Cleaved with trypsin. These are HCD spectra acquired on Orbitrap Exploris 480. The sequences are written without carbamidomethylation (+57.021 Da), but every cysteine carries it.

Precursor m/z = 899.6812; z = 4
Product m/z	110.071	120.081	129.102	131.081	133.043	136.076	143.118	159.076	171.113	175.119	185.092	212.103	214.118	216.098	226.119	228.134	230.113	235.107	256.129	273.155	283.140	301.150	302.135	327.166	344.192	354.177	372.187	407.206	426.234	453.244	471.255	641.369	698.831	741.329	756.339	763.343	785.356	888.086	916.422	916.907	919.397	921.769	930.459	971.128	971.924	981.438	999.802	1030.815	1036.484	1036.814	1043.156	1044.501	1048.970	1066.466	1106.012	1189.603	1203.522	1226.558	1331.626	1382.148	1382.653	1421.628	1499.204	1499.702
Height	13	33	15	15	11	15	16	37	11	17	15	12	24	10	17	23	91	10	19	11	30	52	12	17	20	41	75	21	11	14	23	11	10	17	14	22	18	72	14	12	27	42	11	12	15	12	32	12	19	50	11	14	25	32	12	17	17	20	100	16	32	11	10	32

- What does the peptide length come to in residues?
  Peptide length = 31 residues.

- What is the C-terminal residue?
  Arginine, R.

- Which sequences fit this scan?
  {"SAAAAVQSFTPINQIHQHLCAFHFYAYDMTR": 0.99}

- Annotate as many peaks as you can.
  1331.626 (y21^2) | 230.113 (b3) | 372.187 (b5) | 888.086 (y21^3) | 301.150 (b4) | 921.769 (y22^3) | 354.177 (b5-H2O) | 159.076 (b2) | 120.081 (imm. F) | 1382.653 (y22^2 isotope) | 999.802 (y24^3) | 1499.702 (y24^2 isotope) | 1066.466 (y8) | 283.140 (b4-H2O) | 919.397 (y7) | 1048.970 (y16^2) | 214.118 (int AAA) | 471.255 (b6) | 228.134 (int VQ) | 407.206 (y3) | 1226.558 (y19^2) | 344.192 (a5) | 175.119 (y1) | 1203.522 (y9) | 143.118 (int AV-CO) | 1382.148 (y22^2) | 971.924 (y15-NH3^2) | 131.081 (a2) | 136.076 (imm. Y) | 453.244 (b6-H2O) | 756.339 (y6) | 110.071 (imm. H) | 212.103 (b3-H2O) | 426.234 (int TPIN) | 133.043 (imm. C(cam)) | 1421.628 (y11) | 273.155 (a4) | 171.113 (int AV) | 216.098 (int QS) | 235.107 (int SF) | 1499.204 (y24^2)

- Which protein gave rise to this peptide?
  BnaA10g03690D protein (BnaA10g03690D, A0A078IAU6, Brassica napus), residues 29 to 59; number of other genes with the same peptide: 1.